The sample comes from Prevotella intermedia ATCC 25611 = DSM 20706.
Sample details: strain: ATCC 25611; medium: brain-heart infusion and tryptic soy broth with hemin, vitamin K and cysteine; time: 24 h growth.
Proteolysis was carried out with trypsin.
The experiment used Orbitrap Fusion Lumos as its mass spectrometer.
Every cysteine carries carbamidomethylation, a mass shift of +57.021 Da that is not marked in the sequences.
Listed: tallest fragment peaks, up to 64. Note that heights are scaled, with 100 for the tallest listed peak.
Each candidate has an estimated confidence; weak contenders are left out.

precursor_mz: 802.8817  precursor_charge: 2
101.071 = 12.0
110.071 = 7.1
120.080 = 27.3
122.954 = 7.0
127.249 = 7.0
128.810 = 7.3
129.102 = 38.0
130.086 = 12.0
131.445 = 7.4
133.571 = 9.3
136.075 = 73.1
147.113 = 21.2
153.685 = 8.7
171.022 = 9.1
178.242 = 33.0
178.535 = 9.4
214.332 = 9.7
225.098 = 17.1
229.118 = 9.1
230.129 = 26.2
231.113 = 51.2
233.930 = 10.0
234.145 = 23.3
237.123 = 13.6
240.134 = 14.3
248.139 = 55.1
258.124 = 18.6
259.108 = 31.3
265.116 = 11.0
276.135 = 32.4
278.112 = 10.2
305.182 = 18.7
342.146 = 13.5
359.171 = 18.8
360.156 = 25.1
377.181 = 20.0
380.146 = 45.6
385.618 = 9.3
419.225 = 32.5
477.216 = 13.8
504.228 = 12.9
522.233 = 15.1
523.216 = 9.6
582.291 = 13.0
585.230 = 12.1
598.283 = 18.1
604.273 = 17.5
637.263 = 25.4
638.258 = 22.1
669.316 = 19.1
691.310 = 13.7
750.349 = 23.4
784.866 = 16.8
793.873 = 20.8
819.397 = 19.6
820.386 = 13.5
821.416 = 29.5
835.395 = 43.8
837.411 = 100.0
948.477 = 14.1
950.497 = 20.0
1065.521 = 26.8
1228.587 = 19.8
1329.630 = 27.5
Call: QFTYDIP(ox)AAYNASK (0.45); else none of these (0.55)
Precursor neutral mass: 1603.749 Da
Assignments: 147.113 is y(1)+, 234.145 is y(2)+, 305.182 is y(3)+, 419.225 is y(4)+, 582.291 is y(5)+, 837.411 is y(8)+, 950.497 is y(9)+, 1065.521 is y(10)+, 1228.587 is y(11)+, 1329.630 is y(12)+, 276.135 is b(2)+, 377.181 is b(3)+, 129.102 is y(1)-H2O+, 130.086 is y(1)-NH3+, 819.397 is y(8)-H2O+, 820.386 is y(8)-NH3+, 258.124 is b(2)-H2O+, 259.108 is b(2)-NH3+, 359.171 is b(3)-H2O+, 360.156 is b(3)-NH3+, 522.233 is b(4)-H2O+, 523.216 is b(4)-NH3+, 637.263 is b(5)-H2O+, 750.349 is b(6)-H2O+, 101.071 is a(1)+, 248.139 is a(2)+, 793.873 is precursor-H2O++, 229.118 is DI internal, 237.123 is TY-CO internal, 265.116 is TY internal, 278.112 is YN internal, 380.146 is TYD internal, 604.273 is P(ox)AAYNA internal, 120.080 is F immonium, 136.075 is Y immonium